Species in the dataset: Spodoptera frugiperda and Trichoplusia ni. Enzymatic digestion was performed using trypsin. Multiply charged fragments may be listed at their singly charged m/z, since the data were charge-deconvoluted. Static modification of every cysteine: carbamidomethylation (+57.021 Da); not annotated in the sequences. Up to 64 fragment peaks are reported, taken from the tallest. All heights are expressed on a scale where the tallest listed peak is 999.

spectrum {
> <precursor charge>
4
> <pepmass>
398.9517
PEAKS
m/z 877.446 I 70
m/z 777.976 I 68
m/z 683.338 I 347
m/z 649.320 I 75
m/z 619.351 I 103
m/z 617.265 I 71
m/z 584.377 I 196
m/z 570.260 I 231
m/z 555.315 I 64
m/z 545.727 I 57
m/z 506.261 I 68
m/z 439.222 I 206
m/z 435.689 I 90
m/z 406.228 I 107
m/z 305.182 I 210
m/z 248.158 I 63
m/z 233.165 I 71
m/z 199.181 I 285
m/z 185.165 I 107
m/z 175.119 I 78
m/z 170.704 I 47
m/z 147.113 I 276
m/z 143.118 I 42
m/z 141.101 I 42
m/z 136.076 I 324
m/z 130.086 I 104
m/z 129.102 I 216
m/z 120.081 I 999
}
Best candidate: FLNHHVEYFTGTK
Certainty: 0.99
Share of listed intensity explained: 59% | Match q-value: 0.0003 | Precursor neutral mass: 1591.778 Da | Residues whose order the peaks leave open: F1-H5, V6-E7, Y8-F9
Peak annotations: 120.081 immonium F, 129.102 y1-H2O, 130.086 y1-NH3, 136.076 immonium Y, 147.113 y1, 233.165 a2, 248.158 y2, 305.182 y3, 406.228 y4, 439.222 b7^2+, 649.320 b5, 877.446 b7